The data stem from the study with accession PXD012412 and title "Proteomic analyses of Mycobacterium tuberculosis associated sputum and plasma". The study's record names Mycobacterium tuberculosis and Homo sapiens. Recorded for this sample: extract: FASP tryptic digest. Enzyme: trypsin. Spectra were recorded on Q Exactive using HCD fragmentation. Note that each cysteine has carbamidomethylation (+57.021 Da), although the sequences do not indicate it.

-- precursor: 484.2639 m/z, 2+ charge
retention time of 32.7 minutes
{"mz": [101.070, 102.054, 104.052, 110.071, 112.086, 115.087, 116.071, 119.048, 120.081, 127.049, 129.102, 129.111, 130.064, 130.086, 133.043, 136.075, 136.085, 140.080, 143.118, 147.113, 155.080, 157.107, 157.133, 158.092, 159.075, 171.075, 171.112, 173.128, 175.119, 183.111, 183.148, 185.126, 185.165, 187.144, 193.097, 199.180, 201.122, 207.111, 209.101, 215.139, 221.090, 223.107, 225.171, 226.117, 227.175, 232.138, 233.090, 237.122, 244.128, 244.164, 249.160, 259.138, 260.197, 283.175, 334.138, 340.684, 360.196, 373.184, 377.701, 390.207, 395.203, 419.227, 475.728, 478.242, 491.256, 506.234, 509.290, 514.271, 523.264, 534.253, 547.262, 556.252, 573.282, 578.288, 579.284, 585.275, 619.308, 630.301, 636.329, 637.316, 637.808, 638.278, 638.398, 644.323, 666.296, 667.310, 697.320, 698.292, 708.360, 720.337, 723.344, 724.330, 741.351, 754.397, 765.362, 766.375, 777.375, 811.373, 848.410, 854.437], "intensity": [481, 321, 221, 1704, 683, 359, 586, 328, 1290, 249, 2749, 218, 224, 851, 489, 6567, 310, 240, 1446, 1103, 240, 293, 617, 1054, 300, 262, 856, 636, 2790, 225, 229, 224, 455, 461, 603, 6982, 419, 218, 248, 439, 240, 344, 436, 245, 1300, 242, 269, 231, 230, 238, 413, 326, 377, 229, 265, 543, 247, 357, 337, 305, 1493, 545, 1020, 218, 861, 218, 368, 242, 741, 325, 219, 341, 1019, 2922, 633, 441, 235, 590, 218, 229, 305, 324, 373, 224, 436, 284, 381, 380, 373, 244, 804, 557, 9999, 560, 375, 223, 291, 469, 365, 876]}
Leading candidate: LIYSTNTR
Posterior probability: 99%
Modifications: none
Molecular formula: C42H70N12O14
Cleavages seen: 6 of 7
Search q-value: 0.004
Protein's organism: Homo sapiens
Precursor neutral mass: 966.513 Da
Termini: one end was not made by the enzyme
Annotated peaks:
y1: 175.119
y3: 390.207
y4: 491.256
y5: 578.288
y6: 741.351
y7: 854.437
b2: 227.175
y1-18: 157.107
y1-17: 158.092
y2-17: 259.138
y3-17: 373.184
y6-18: 723.344
y6-17: 724.330
a2: 199.180
R-17 immonium: 112.086
Y immonium: 136.075